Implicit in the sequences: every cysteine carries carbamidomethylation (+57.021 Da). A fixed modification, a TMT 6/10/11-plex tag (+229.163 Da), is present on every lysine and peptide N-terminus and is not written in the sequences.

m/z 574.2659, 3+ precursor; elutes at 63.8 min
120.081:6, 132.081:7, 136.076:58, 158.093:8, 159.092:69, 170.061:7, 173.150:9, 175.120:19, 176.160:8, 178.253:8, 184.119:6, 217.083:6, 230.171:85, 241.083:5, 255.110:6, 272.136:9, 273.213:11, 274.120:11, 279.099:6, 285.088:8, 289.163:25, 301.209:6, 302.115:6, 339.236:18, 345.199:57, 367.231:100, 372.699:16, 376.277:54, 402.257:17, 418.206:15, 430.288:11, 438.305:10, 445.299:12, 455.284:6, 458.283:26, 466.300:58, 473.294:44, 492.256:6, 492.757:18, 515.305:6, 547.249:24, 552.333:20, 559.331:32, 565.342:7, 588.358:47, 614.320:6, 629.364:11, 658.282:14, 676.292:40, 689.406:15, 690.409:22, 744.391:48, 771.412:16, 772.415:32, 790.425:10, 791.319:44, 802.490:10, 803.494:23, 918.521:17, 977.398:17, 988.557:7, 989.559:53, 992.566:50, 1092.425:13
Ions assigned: 136.076 [immonium Y] | 158.093 [y1-17] | 159.092 [immonium W] | 175.120 [y1] | 184.119 [b1(2+)] | 230.171 [tag ion] | 272.136 [y2-17] | 274.120 [int(DW-28)] | 279.099 [int(YD)] | 289.163 [y2] | 302.115 [int(DW)] | 339.236 [a1] | 367.231 [b1] | 372.699 [b4(2+)] | 418.206 [y3] | 438.305 [a2] | 466.300 [b2] | 547.249 [y4] | 629.364 [b3] | 658.282 [y5-18] | 676.292 [y5] | 744.391 [b4] | 791.319 [y6] | 977.398 [y7] | 1092.425 [y8]
Peptide call: HVYDWDEEENR (prob. 99%)
Formula: C72[13C]4H106N19[15N]O26
Error: +3.9 ppm
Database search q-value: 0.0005
Protein: Ferredoxin-like protein (Dhaf_2773, B8FX78)
Location: 43-53
Species: Desulfitobacterium hafniense
Peptide ends: one end was not made by the enzyme
Stretches of unproven order: none

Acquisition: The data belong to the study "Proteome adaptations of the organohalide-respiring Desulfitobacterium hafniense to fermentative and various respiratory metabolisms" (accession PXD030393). Organism of origin: Desulfitobacterium hafniense DCB-2. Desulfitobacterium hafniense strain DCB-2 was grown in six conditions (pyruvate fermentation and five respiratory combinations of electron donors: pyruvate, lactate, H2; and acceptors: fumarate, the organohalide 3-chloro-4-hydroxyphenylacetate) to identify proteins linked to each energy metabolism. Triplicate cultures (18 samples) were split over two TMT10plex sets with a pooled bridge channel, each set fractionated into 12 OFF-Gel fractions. Sample conditions: strain: DCB-2; material: cells; extract: OFF-Gel peptide fraction; fraction: 01. Protease used: trypsin. Spectra were recorded on Orbitrap Fusion Lumos using HCD fragmentation.